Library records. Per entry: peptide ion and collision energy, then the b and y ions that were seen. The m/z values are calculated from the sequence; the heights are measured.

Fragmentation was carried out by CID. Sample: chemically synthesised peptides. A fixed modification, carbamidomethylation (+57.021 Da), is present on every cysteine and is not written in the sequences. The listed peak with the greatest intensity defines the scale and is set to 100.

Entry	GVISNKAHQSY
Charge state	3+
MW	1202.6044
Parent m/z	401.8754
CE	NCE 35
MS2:
157.10:6 b2;
182.08:1 y1;
269.11:1 y2;
270.18:1 b3;
300.18:1 b6 2+;
335.70:1 b7 2+;
357.21:1 b4;
367.19:1 y6 2+;
397.17:1 y3;
424.21:1 y7 2+;
467.72:15 y8 2+;
468.26:15 b9 2+;
471.26:1 b5;
511.77:2 b10 2+;
524.26:100 y9 2+;
534.23:1 y4;
573.80:1 y10 2+;
605.27:1 y5;
847.41:1 y7;
934.44:1 y8
END

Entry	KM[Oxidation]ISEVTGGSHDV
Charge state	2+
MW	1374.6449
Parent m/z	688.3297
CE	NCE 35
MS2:
233.11:4 y2;
276.14:6 b2;
286.13:5 y6 2+;
370.17:14 y3;
386.19:4 y8 2+;
389.22:14 b3;
403.21:7 b7 2+;
457.20:7 y4;
460.23:3 b9 2+;
476.25:7 b4;
514.23:17 y5;
550.76:6 y11 2+;
571.25:43 y6;
572.28:55 b11 2+;
605.30:16 b5;
624.28:100 y12 2+;
629.79:97 b12 2+;
672.29:56 y7;
704.36:16 b6;
771.36:22 y8;
805.41:20 b7;
862.43:7 b8;
900.41:11 y9;
919.46:7 b9;
987.44:34 y10;
1006.49:18 b10;
1100.52:37 y11;
1143.55:5 b11;
1247.56:32 y12;
1258.57:1 b12
END

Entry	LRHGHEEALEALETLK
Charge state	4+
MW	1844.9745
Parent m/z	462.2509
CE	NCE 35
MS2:
130.60:1 y2 2+;
136.42:2 b3 3+;
147.11:3 y1;
155.43:1 b4 3+;
181.13:1 y3 2+;
201.12:5 b5 3+;
204.13:2 b3 2+;
244.13:2 b6 3+;
260.20:2 y2;
270.19:1 b2;
287.14:1 b7 3+;
301.17:1 b5 2+;
302.19:16 y5 2+;
337.71:31 y6 2+;
348.52:8 b9 3+;
361.24:12 y3;
365.69:2 b6 2+;
391.53:79 b10 3+;
402.23:12 y7 2+;
407.25:3 b3;
415.21:52 b11 3+;
430.21:9 b7 2+;
452.91:22 b12 3+;
465.73:18 b8 2+;
480.58:2 y13 3+;
490.29:47 y4;
494.29:2 y9 2+;
495.92:9 b13 3+;
522.27:56 b9 2+;
526.27:1 y14 3+;
567.30:6 b15 3+;
578.30:6 y15 3+;
586.79:97 b10 2+;
601.33:3 b5;
603.37:28 y5;
622.31:100 b11 2+;
623.33:19 y11 2+;
674.41:30 y6;
678.85:9 b12 2+;
720.37:2 y13 2+;
730.37:1 b6;
743.38:1 b13 2+;
788.90:1 y14 2+;
803.45:7 y7;
850.44:1 b15 2+;
859.42:1 b7;
866.95:1 y15 2+
END

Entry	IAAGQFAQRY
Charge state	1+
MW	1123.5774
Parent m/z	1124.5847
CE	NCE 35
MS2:
313.19:1 b4;
338.18:2 y2;
441.25:4 b5;
466.24:5 y3;
537.28:9 y4;
588.31:12 b6;
659.35:12 b7;
684.35:12 y5;
787.41:15 b8;
812.40:6 y6;
869.43:14 y7;
940.46:17 y8;
943.51:100 b9;
1011.50:7 y9
END

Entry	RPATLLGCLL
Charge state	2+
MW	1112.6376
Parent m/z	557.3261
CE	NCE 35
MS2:
245.19:10 y2;
254.16:2 b2;
270.17:1 b5 2+;
325.20:1 b3;
326.71:1 b6 2+;
355.22:1 b7 2+;
405.22:3 y3;
426.25:6 b4;
435.24:22 b8 2+;
462.24:7 y4;
491.78:100 b9 2+;
539.33:12 b5;
575.32:4 y5;
652.41:20 b6;
688.41:2 y6;
709.44:5 b7;
789.45:1 y7;
860.49:1 y8;
869.47:27 b8;
957.54:1 y9;
982.55:9 b9
END